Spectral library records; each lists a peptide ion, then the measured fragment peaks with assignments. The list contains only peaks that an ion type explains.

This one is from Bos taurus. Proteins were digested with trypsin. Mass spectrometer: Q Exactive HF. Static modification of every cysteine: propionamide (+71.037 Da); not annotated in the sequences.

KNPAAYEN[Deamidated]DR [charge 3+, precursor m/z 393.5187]
84.045 97 Imm-E-H2O
84.081 132 Imm-K-NH3
102.055 181 Imm-E
112.087 19 Imm-R-NH3
136.076 999 Imm-Y
158.092 21 y1-NH3
169.097 24 internal-PA
175.119 235 y1
212.102 25 internal-NP
226.118 19 b2-NH3
240.134 93 internal-PAA
243.144 50 b2
258.605 38 y4-H2O 2+
265.118 45 internal-YE-CO
273.118 18 y2-NH3
283.139 31 internal-NPA
290.145 524 y2
293.113 22 internal-YE
323.169 32 b6 2+
340.197 36 b3
349.141 16 y5 2+
354.177 58 internal-NPAA
388.145 31 y3-NH3
403.197 28 internal-PAAY
405.172 288 y3
411.235 65 b4
465.246 162 b5-NH3
482.272 275 b5
516.205 113 y4-H2O
534.215 248 y4
628.310 24 b6-NH3
645.338 49 b6
697.275 54 y5
ID confidence: near certain

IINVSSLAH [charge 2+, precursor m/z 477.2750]
72.081 71 Imm-V
86.097 999 Imm-L/I
87.056 17 Imm-N
110.071 59 Imm-H
156.077 183 y1
199.181 489 a2
209.105 13 y2-H2O
214.119 40 y4 2+
227.114 120 y2
227.175 156 b2
228.181 12 b2 iso1
288.154 11 internal-SSL
322.188 10 y3-H2O
340.197 25 y3
341.218 67 b3
388.183 12 internal-NVSS
427.231 30 y4
496.246 12 y5-H2O
514.260 111 y5
613.329 38 y6
710.342 26 y7-NH3
727.372 140 y7
840.449 19 y8
ID confidence: near certain